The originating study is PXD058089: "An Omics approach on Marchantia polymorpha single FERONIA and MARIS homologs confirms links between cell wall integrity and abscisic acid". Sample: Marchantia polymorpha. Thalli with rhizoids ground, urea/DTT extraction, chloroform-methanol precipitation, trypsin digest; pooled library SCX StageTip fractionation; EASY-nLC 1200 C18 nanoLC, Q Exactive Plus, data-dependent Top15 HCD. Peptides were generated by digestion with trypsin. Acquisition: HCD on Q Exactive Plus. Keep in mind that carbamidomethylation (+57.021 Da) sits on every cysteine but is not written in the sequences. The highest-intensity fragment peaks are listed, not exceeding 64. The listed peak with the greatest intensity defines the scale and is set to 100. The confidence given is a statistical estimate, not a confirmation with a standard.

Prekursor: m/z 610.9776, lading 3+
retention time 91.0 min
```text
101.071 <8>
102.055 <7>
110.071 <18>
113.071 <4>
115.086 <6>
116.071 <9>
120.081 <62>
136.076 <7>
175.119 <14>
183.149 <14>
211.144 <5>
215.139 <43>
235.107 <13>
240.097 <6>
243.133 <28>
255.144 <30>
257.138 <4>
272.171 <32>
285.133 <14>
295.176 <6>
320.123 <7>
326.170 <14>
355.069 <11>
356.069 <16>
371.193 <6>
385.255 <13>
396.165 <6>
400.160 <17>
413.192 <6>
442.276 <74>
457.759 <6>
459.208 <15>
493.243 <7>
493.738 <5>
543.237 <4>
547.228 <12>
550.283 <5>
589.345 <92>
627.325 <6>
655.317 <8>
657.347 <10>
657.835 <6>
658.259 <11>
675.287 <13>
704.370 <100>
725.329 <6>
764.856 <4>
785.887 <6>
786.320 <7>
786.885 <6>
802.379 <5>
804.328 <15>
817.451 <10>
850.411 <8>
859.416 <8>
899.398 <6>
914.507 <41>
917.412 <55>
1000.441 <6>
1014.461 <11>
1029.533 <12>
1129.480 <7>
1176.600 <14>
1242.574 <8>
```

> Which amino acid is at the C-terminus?
Arginine [R].

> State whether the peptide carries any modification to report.
No, none to report.

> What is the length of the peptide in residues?
Length: 15 residues.

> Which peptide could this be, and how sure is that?
IEQFHFDPLDFGIPR
Probability correct: 99%

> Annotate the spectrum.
[(175.12, "y1"), (272.17, "y2"), (385.26, "y3"), (442.28, "y4"), (589.35, "y5"), (295.18, "y5++"), (704.37, "y6"), (817.45, "y7"), (914.51, "y8"), (457.76, "y8++"), (1029.53, "y9"), (1176.60, "y10"), (859.42, "y14++"), (243.13, "b2"), (371.19, "b3"), (655.32, "b5"), (802.38, "b6"), (917.41, "b7"), (459.21, "b7++"), (1014.46, "b8"), (1242.57, "b10"), (255.14, "y2-NH3"), (785.89, "y13-H2O++"), (850.41, "y14-H2O++"), (899.40, "b7-H2O"), (215.14, "a2"), (627.33, "a5"), (183.15, "internal PL-CO"), (211.14, "internal PL"), (257.14, "internal FH-CO"), (285.13, "internal FH"), (320.12, "internal DFG"), (326.17, "internal DPL"), (400.16, "internal HFD"), (413.19, "internal QFH"), (547.23, "internal FHFD"), (101.07, "imm(Q)"), (102.06, "imm(E)"), (110.07, "imm(H)"), (120.08, "imm(F)")]